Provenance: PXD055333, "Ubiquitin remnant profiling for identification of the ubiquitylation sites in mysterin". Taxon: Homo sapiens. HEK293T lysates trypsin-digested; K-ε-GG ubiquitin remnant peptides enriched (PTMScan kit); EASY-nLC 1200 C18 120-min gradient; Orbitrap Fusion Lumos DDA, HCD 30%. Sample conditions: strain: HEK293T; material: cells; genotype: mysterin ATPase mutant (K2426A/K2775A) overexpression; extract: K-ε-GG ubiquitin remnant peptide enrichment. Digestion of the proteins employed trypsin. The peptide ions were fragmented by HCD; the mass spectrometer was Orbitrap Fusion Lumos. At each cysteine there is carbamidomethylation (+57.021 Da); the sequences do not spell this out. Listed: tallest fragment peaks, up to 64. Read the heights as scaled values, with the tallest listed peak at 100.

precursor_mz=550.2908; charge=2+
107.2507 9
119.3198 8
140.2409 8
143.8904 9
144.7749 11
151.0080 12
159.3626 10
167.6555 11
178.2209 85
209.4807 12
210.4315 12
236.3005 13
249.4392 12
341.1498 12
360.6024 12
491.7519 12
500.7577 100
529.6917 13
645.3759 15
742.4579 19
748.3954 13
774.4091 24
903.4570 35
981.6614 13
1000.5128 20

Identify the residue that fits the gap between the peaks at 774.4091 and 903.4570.
For a gap of 129.0479, the match is glutamate (E), with residue mass 129.0426.

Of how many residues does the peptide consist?
The peptide has 8 residues.

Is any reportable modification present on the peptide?
Yep: a diglycine remnant of ubiquitin on K7.

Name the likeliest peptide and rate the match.
VPEEDLK[GG]R, almost certain, 99%

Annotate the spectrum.
y7^2 = 500.7577 | y6 = 903.4570 | y5 = 774.4091 | y7 = 1000.5128 | y4 = 645.3759 | y7-H2O^2 = 491.7519

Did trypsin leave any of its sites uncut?
No missed sites.

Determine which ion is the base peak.
m/z 500.7577: y7^2, the last 7 residues (PEEDLKR), charge 2+.

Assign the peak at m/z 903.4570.
The annotation at m/z 903.4570 is y6, which stands for the last 6 residues (EEDLKR), charge 1+.